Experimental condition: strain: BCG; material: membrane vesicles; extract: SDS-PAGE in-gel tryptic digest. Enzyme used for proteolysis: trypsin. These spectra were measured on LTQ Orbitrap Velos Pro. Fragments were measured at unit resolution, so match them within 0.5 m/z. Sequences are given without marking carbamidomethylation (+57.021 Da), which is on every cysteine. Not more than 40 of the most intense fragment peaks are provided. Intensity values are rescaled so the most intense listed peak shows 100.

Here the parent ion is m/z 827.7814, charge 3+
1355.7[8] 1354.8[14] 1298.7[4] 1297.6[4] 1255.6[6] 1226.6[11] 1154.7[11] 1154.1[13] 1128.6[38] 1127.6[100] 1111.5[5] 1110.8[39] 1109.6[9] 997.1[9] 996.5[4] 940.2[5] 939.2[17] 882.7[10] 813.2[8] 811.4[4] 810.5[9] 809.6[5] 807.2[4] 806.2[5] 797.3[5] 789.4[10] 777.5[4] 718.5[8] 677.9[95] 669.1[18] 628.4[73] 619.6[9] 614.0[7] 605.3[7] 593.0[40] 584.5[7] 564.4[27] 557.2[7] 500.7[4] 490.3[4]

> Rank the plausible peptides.
#1 RVDPTNVM[+15.9949]ALAAVPLQALDDLSR - 99%

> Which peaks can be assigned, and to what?
y4	490.3
b9++	500.7
b10++	557.2
y10++	564.4
b11++	593.0
y5	605.3
y11++	614.0
b12-H2O++	619.6
b12++	628.4
b13-H2O++	669.1
b13++	677.9
y6	718.5
y7	789.4
b17++	882.7
b18++	939.2
b19++	996.5
y10-H2O	1109.6
b21++	1110.8
y10	1127.6
y10 M+1	1128.6
b22++ or y22-H2O++	1154.1
y11	1226.6
b12	1255.6
y12	1297.6
y12 M+1	1298.7
b13	1354.8
b13 M+1	1355.7